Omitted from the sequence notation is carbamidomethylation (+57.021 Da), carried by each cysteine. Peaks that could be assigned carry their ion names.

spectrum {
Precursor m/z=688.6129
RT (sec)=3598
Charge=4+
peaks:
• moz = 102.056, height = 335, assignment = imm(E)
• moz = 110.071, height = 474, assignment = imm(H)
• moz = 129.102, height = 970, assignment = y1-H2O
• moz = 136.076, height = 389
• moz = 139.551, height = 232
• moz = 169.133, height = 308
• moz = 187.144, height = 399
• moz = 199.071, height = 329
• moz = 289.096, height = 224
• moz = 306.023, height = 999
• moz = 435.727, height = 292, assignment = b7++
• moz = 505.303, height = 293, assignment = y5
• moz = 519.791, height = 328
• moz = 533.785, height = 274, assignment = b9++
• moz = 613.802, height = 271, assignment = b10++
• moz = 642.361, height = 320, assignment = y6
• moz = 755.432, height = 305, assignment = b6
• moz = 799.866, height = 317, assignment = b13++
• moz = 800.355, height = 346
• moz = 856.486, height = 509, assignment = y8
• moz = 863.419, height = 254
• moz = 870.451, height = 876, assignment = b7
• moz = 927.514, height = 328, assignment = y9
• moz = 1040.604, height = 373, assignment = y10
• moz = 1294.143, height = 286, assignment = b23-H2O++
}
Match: RPLKMEDPVCENEILATLHAISSK
Match confidence: 90%
Lower-ranked matches: none
Modifications: only the fixed ones | Elemental formula: C118H199N33O38S2 | Cleavages seen: 10 of 23 | Species: Homo sapiens | Measured neutral mass: 2750.422 Da

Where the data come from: The biological material was derived from Homo sapiens. Sample conditions: run type: fraction series; material: kidney cortex biopsy, pooled; fraction: gel slice 07. The protease used was trypsin. MS instrument: Q Exactive HF.